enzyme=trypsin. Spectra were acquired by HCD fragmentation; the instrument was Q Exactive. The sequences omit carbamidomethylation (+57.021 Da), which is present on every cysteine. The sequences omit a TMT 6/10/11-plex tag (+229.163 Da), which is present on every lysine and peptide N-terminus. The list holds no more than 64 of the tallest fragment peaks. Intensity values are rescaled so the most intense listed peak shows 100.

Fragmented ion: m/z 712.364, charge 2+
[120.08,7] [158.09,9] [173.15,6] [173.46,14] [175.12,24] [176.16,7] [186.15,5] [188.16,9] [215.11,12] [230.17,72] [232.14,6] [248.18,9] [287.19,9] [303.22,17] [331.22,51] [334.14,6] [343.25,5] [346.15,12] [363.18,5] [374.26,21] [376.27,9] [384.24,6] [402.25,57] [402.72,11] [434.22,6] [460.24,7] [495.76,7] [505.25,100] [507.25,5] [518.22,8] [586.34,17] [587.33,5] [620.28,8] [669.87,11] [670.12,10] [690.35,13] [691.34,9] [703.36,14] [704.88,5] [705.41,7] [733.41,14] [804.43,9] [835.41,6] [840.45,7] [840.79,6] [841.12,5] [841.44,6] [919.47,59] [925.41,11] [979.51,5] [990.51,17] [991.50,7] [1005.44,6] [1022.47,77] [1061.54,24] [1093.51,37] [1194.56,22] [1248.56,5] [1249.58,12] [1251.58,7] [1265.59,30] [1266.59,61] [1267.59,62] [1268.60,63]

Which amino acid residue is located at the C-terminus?
Arginine, R.

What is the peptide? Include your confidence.
TAPSFADAAMGR
Estimated confidence: confident

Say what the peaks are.
y1 175.12 | y2 232.14 | y3 363.18 | y4 434.22 | y5 505.25 | y6 620.28 | y9 925.41 | y10 1022.47 | y11 1093.51 | b1 331.22 | b2 402.25 | b4 586.34 | b5 733.41 | b7 919.47 | b8 990.51 | b9 1061.54 | y1-NH3 158.09 | y2-NH3 215.11 | y3-NH3 346.15 | y10-NH3 1005.44 | b2-H2O 384.24 | a1 303.22 | a2 374.26 | a5 705.41 | p-H2O^2 703.36 | internal-FAD 334.14 | internal-PSFAD 518.22 | imm(F) 120.08 | intact tag 230.17

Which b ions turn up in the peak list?
b1, b2, b4, b5, b7, b8 and b9.

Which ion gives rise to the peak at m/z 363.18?
At m/z 363.18 the ion is y3, which denotes the last 3 residues (MGR), charge 1+.

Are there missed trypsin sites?
None.